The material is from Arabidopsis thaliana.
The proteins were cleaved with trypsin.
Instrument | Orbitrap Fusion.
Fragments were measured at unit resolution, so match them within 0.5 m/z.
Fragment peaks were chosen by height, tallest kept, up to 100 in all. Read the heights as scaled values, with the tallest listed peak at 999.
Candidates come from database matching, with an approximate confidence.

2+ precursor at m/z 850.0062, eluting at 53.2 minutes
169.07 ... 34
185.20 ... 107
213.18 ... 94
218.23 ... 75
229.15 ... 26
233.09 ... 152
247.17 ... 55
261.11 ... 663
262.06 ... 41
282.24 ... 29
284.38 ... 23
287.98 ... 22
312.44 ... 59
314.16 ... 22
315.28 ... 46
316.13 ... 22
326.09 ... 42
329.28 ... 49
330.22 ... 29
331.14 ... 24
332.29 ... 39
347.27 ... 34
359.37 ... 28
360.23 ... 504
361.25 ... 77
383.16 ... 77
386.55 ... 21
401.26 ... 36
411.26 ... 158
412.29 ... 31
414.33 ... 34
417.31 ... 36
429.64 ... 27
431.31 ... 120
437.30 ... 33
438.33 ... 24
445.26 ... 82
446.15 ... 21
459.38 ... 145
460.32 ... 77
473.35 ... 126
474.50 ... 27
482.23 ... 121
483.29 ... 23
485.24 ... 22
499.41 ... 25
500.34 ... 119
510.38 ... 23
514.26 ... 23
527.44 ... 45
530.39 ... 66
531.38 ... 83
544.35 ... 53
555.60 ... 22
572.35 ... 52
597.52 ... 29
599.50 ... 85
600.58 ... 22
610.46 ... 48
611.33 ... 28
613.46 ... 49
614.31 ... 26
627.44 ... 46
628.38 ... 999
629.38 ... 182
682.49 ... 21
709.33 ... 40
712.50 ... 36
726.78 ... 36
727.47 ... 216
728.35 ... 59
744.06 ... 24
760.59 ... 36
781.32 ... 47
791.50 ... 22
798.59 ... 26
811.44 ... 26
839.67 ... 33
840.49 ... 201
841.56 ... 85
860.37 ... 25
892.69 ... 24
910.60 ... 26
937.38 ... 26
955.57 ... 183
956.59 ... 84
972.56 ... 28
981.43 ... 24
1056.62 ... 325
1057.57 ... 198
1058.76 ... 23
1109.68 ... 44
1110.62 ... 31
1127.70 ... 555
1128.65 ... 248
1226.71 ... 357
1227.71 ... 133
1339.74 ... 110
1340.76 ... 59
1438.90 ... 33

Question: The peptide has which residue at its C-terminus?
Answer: Lysine [K].

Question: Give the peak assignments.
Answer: y2 +AK 218.23, y3 +E 347.27, y4 +L 460.32, y5 +A 531.38, y6 +P 628.38, y7 +V 727.47, y8 +L 840.49, y9 +D 955.57, y10 +T 1056.62, y11 +A 1127.70, y12 +V 1226.71, y13 +I 1339.74, y14 +V 1438.90, b2 +LF 261.11, b3 +V 360.23, b4 +I 473.35, b5 +V 572.35, b9 972.56, y3-H2O 329.28, y5-NH3 514.26, y6-H2O 610.46, y11-H2O 1109.68, a2 233.09, a3 332.29, a4 445.26, a5 544.35, b3 13C 361.25, b4 13C 474.50, y6 13C 629.38, y7 13C 728.35, y8 13C 841.56, y9 13C 956.59, y10 13C 1057.57, y11 13C 1128.65, y12 13C 1227.71, y13 13C 1340.76

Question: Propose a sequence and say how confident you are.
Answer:
#1 LFVIVATDLVPALEAK	0.99

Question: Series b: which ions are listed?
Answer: b2, b3, b4, b5 and b9.

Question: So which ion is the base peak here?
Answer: m/z 628.38 is due to y6, that is, the last 6 residues (PALEAK), charge 1+.

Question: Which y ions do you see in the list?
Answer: y2, y3, y4, y5, y6, y7, y8, y9, y10, y11, y12, y13 and y14.

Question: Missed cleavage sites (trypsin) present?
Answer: No site was missed.